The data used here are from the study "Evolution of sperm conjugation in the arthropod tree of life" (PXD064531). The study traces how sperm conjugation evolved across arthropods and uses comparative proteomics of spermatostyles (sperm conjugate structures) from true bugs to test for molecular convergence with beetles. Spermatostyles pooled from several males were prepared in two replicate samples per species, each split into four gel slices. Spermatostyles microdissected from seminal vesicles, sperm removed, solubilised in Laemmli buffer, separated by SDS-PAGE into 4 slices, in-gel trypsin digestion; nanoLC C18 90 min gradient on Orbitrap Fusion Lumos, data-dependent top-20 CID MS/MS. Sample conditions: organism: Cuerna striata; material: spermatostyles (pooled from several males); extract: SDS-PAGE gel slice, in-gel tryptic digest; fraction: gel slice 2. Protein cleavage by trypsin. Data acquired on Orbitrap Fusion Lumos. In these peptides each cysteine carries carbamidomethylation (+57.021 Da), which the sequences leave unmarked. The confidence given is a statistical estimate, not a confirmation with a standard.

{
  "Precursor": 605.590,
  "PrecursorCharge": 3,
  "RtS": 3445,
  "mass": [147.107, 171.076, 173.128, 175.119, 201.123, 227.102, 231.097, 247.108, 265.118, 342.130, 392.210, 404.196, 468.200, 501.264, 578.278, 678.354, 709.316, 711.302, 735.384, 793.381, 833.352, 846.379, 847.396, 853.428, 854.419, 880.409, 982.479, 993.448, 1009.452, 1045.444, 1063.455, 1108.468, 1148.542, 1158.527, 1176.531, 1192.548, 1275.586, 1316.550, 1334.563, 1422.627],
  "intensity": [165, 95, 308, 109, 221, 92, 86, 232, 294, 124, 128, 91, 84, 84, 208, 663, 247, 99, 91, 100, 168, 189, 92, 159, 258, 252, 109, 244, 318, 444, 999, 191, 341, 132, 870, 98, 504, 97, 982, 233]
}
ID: EYTSPEDFHMADGSTK
Chance of being right: 99%
Mods: none
Elemental formula: C77H111N19O30S
Cleavages seen: 8 of 15
Protein match: Serpin domain-containing protein (g.18495, A0A1B6H0X9)
Residues: 74-89
Assignments:
- 392.21: y4
- 578.28: y6
- 709.32: y7
- 846.38: y8
- 993.45: y9
- 1108.47: y10
- 1334.56: y12
- 711.30: y13^2
- 1316.55: y12-H2O
- 265.12: a2
- 342.13: int(PED)